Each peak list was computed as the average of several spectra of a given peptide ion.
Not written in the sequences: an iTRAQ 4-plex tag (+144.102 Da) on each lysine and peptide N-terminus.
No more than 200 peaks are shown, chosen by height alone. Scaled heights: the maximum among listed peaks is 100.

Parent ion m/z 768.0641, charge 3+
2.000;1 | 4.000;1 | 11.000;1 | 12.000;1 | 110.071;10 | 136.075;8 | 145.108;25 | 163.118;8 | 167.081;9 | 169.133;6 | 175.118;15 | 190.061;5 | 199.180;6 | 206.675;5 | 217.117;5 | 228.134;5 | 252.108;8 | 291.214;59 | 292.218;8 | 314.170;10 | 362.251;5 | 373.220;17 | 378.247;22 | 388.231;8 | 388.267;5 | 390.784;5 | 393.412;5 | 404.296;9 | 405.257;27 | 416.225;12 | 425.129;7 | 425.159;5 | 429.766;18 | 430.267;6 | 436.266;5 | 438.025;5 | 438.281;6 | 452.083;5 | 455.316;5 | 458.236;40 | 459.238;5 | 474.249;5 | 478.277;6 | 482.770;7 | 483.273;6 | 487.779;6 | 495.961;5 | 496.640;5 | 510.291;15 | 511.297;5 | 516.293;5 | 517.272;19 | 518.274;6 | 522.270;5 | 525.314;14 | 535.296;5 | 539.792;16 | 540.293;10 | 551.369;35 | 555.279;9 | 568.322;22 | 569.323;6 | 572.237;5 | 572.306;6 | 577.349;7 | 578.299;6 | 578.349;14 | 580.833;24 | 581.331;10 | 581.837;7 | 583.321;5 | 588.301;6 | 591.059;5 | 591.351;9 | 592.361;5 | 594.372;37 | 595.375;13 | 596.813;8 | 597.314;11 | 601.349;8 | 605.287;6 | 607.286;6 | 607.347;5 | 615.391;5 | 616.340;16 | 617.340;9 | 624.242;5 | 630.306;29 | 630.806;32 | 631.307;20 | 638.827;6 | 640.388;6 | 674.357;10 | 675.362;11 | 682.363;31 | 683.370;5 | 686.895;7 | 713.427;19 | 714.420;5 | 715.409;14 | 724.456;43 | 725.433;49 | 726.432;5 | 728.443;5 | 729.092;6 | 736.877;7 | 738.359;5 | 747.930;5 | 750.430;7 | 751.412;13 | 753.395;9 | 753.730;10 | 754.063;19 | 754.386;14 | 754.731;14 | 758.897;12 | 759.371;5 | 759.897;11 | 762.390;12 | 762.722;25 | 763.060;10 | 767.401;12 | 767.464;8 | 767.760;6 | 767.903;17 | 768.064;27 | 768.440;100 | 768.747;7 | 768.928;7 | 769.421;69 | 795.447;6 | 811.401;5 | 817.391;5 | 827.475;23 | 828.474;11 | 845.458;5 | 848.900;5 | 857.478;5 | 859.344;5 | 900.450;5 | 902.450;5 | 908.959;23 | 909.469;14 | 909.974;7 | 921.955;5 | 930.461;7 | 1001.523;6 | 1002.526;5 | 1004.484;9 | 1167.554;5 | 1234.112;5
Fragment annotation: 291.214 -> y1, 682.363 -> y4, 768.064 -> precursor+++, 405.257 -> y2, 762.722 -> precursor-NH3+++ M+1, 145.108 -> tag ion, 827.475 -> b6, 568.322 -> y3, 713.427 -> b5, 373.220 -> b2, 539.792 -> b8++, 762.390 -> precursor-NH3+++, 828.474 -> b6 M+1, 597.314 -> b9++ M+1, 110.071 -> imm. H, 540.293 -> b8++ M+1, 763.060 -> precursor-NH3+++ M+2, 596.813 -> b9++, 292.218 -> y1 M+1, 136.075 -> imm. Y, 388.231 -> y2-NH3, 482.770 -> b7++, 569.323 -> y3 M+1, 795.447 -> y5, 483.273 -> b7++ M+1, 588.301 -> b9-NH3++, 738.359 -> y11++, 683.370 -> y4 M+1, 714.420 -> b5 M+1, 583.321 -> b4-NH3
Peptide candidates:
1. LDININHNNSNNLNYNK [0.99]
Monoisotopic mass: 2301.1705 Da

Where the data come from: Taxon: Plasmodium falciparum. Fragmentation method: HCD.